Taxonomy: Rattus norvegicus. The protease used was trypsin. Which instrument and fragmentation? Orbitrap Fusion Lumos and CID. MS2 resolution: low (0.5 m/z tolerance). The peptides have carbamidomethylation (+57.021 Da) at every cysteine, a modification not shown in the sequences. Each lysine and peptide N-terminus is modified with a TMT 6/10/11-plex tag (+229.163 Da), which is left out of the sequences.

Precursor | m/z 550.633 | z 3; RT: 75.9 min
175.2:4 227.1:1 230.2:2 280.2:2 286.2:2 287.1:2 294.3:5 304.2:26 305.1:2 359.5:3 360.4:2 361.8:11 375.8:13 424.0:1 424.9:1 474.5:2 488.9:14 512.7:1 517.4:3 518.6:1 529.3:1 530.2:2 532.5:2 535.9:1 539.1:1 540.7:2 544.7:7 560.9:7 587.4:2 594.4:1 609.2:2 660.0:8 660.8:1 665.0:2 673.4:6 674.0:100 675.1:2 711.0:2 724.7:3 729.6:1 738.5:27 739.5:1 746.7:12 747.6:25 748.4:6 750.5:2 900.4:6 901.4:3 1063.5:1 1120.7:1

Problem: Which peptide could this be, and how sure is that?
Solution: {"KYPEGSPEER": "99%"}

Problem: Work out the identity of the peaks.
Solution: 175.2 y1, 294.3 b1 2+, 304.2 y2, 375.8 b2 2+, 488.9 b4 2+, 517.4 b5 2+, 544.7 precursor-H2O 3+, 560.9 b6 2+, 674.0 b8 2+, 738.5 b9 2+, 900.4 y8, 901.4 y8 iso1

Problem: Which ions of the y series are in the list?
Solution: y1, y2 and y8.

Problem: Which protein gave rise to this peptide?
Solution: Protein-glutamine gamma-glutamyltransferase 2 (Tgm2, Q9WVJ6), residues 444 to 453.